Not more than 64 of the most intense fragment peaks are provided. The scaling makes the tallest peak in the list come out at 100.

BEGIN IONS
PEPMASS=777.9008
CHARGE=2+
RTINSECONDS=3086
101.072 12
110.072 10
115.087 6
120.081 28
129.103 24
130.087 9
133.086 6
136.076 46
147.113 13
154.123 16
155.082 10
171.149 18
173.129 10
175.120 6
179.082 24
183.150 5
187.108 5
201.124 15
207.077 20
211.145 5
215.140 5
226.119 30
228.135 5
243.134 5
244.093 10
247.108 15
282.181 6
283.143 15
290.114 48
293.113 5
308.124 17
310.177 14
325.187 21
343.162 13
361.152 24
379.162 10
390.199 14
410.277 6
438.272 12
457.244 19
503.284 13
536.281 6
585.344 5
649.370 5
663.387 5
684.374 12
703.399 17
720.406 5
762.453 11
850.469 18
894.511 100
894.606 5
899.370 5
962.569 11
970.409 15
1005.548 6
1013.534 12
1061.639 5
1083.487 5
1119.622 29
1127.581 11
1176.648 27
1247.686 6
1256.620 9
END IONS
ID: [+43.0058]-YTAGPQPLNIFYK
Match probability: 0.85
Competing matches: anything else, probability 0.15
Mods: carbamylation on the N-terminus
Formula: C74H107N17O20
Calculated mass: 1553.7878 Da
Intensity explained: 65%
Bond coverage: 9 of 12
Protein match: Acetyl-coenzyme A transporter 1 (Slc33a1, Q99J27)
Residues: 367-379
Observed mass: 1553.787 Da
Identified fragments: Q immonium at 101.07, F immonium at 120.08, y1-18 at 129.10, y1-17 at 130.09, Y immonium at 136.08, y1 at 147.11, int(GP) at 155.08, a1 at 179.08, int(PL-28) at 183.15, b1 at 207.08, int(PL) at 211.15, int(PQ) at 226.12, int(LN) at 228.14, int(GPQ) at 283.14, b2-18 at 290.11, b2 at 308.12, y2 at 310.18, int(PLN) at 325.19, b3-18 at 361.15, b3 at 379.16, int(PLNI) at 438.27, y3 at 457.24, int(PLNIF) at 585.34, int(PQPLNI) at 663.39, y5 at 684.37, y7 at 894.51, y8-17 at 1005.55, y9 at 1119.62, y10 at 1176.65, y11 at 1247.69

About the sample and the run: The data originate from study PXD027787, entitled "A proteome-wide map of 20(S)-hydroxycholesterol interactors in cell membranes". Sample species: Mus musculus. A biotinylated, photoreactive chemoproteomics probe mimicking the osteogenic oxysterol 20(S)-hydroxycholesterol was used to map its protein interactors in membranes of living mouse fibroblasts. Probe pulldowns with competition by 20(S)-hydroxycholesterol and related sterols were quantified by TMT multiplexing or label-free analysis. Sample details: strain: NIH3T3; material: cell lysate; extract: biotinylated 20(S)-hydroxycholesterol probe pulldown. Enzyme: trypsin. Method used for fragmentation: HCD.